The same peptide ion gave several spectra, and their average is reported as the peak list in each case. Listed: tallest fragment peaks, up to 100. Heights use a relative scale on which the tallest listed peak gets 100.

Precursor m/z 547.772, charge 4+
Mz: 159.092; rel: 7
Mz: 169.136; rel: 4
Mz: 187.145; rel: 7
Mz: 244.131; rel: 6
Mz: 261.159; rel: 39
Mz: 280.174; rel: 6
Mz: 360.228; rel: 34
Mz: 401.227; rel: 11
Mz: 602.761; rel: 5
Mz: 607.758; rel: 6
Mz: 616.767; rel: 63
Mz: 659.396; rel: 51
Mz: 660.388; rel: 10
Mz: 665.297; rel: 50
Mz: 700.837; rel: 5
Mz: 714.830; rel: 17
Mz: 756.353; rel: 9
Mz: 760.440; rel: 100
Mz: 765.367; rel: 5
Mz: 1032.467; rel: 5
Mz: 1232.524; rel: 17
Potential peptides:
#1 SDSDHKYQAAEPVTLWVNK (0.90)
Modifications: none
Calculated mass: 2187.0596 Da
Matched intensity: 94%
Backbone bonds with an ion: 7 of 18
Identified fragments:
mz,ion
760.44,y6
616.77,b11++
659.40,y5
665.30,b12++
261.16,y2
360.23,y3
1232.52,b11
714.83,b13++
401.23,internal TLW
660.39,y5 isotope
756.35,b14-H2O++
159.09,Imm-W
244.13,y2-NH3
607.76,b11-H2O++
1032.47,b9
765.37,b14++

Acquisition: In terms of species, the sample is from Zea mays. Fragmentation = CID.